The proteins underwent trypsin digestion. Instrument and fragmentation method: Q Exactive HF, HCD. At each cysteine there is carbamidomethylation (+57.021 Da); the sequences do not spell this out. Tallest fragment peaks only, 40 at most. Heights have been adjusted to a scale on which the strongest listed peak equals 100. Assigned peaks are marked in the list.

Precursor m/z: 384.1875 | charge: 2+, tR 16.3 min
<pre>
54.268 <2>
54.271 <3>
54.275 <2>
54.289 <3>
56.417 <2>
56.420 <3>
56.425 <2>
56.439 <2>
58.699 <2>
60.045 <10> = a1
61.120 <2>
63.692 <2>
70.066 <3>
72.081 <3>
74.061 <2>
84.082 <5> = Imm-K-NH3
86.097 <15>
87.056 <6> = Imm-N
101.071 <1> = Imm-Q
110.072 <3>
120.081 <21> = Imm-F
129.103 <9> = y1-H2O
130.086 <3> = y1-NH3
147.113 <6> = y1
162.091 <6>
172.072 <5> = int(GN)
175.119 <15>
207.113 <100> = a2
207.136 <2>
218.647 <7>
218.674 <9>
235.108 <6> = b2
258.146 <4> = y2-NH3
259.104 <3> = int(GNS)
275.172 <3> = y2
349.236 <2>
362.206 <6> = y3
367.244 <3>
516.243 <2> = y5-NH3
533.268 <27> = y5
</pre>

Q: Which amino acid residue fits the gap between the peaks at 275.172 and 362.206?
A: Subtraction gives 87.034, which matches the residue mass of serine (S) (87.032).

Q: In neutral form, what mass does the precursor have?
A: 766.360 Da, calculated as (m/z − 1.00728) × 2.

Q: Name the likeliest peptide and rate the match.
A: SFGNSQK
ID confidence: probable, 95%
Close rivals: -

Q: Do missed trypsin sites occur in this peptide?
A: No.

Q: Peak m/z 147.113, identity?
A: m/z 147.113, ion y1, the last residue (K), charge 1+.